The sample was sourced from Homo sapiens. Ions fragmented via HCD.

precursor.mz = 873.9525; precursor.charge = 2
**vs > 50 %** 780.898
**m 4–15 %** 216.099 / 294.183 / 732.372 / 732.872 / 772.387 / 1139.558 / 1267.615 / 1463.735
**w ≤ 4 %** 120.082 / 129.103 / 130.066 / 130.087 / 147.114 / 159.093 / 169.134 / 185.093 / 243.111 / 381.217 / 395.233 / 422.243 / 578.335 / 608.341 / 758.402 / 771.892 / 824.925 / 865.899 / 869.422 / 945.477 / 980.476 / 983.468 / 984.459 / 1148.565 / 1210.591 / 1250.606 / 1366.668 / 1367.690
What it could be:
  VSPPVGAGVNSNSWTFK | 0.99
Modified residues: none
Intensity explained: 90%
Bonds covered: 11 of 16
Order taken from the database: V1-S2, G8-V9, S11-W14
Annotated peaks:
* 147.11 = y1
* 294.18 = y2
* 395.23 = y3
* 869.42 = y7
* 983.47 = y8
* 1139.56 = y10
* 1210.59 = y11
* 1267.62 = y12
* 1366.67 = y13
* 1463.74 = y14
* 732.37 = y14^2
* 780.90 = y15^2
* 381.22 = b4
* 608.34 = b7
* 129.10 = y1-18
* 130.09 = y1-17
* 771.89 = y15-18^2
* 772.39 = y15-17^2
* 1148.57 = b13-18
* 185.09 = internal SP
* 422.24 = internal PPVGA
* 120.08 = imm F
* 159.09 = imm W
* 732.87 = y14^2+i